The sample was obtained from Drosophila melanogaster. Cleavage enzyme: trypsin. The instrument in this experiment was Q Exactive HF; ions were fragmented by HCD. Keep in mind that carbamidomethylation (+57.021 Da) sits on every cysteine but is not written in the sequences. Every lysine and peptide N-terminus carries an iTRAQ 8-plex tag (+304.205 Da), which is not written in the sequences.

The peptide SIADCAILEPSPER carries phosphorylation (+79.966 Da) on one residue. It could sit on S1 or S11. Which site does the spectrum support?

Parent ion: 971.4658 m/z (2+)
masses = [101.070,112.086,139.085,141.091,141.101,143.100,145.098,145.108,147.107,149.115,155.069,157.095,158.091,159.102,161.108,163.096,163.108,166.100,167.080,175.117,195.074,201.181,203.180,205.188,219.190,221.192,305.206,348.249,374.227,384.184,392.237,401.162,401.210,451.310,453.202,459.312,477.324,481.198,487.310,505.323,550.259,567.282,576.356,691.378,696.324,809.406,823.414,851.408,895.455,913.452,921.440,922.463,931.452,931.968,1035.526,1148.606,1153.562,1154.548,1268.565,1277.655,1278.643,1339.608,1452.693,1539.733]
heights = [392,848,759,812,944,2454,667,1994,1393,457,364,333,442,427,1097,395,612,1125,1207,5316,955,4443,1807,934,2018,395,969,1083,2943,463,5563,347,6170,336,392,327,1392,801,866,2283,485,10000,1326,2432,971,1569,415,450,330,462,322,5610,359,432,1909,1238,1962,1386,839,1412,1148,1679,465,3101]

A modification at S11 accounts for b(1) at 392.237, b(2) at 505.323 and b(4) at 691.378, whereas one at S1 does not. The modified residue is S11: SIADCAILEPS[+79.9663]PER.

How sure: near certain
Peak assignments:
567.282,y(5)-98
401.210,y(3)
922.463,b(6)
392.237,b(1)
175.117,y(1)
691.378,b(4)
505.323,b(2)
1153.562,y(10)-98
1035.526,b(7)
1339.608,y(12)-98
809.406,y(7)-98
1277.655,b(9)
477.324,a(2)
576.356,b(3)
1148.606,b(8)
696.324,y(6)-98
305.206,tag ion
487.310,b(2)-18
112.086,imm. R-17
1268.565,y(11)-98
1452.693,y(13)-98
384.184,y(3)-17
851.408,b(5)
158.091,y(1)-17
823.414,a(5)